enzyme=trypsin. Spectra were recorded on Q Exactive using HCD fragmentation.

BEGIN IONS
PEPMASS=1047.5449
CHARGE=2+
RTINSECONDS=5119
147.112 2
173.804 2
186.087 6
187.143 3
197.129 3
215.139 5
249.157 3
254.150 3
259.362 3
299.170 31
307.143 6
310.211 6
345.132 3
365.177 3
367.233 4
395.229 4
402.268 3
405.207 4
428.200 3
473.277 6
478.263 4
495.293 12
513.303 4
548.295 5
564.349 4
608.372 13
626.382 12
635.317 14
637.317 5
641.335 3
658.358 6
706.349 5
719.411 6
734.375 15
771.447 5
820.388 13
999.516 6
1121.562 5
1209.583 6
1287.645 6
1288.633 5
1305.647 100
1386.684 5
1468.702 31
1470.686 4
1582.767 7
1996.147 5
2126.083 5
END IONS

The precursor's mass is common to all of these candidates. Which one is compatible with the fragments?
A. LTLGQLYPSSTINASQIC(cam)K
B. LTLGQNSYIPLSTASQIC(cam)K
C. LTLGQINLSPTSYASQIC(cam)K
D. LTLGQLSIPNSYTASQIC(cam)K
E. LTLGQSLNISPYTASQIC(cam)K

LTLGQLYPSSTINASQIC(cam)K, candidate A. Match counts for b and y ions: 11 for A, 8 for B, 9 for C, 9 for D and 7 for E.

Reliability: 99%
Annotation: y1+ 147.112, y2+ 307.143, y5+ 635.317, y6+ 706.349, y7+ 820.388, y10+ 1121.562, y12+ 1305.647, y13+ 1468.702, b2+ 215.139, b5+ 513.303, b6+ 626.382, y12-H2O+ 1287.645, y12-NH3+ 1288.633, b2-H2O+ 197.129, b3-H2O+ 310.211, b4-H2O+ 367.233, b5-H2O+ 495.293, b6-H2O+ 608.372, b7-H2O+ 771.447, a2+ 187.143, GQ internal 186.087, LGQ internal 299.170